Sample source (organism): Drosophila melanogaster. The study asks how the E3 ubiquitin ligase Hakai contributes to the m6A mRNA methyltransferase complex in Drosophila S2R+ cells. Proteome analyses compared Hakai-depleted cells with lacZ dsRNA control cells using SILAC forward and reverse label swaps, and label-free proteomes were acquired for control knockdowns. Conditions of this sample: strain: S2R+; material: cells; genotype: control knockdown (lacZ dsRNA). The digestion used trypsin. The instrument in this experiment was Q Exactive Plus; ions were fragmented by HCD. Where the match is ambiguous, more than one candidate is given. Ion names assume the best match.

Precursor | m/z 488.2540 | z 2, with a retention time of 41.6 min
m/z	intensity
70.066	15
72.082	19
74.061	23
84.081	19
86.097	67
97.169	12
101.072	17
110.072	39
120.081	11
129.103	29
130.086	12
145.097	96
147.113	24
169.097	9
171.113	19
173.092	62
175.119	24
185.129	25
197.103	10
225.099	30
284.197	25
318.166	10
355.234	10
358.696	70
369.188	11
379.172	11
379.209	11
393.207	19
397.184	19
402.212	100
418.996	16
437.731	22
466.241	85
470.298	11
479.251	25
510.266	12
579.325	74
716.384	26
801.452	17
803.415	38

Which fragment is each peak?
ion	m/z
a1	74.061
imm(L/I)	86.097
imm(H)	110.072
imm(F)	120.081
a2	145.097
b2	173.092
y1	175.119
internal-SH-28	197.103
internal-SH	225.099
y6^2	358.696
a4	369.188
b4-18	379.172
y3	379.209
y7-18^2	393.207
b4	397.184
y7^2	402.212
y8^2	437.731
y4	466.241
precursor-18^2	479.251
b5	510.266
y5	579.325
y6	716.384
y7	803.415

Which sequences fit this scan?
1. TASHLSGFR [almost certain]

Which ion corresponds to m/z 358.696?
The ion at m/z 358.696 is y6^2, corresponding to the last 6 residues (HLSGFR), charge 2+.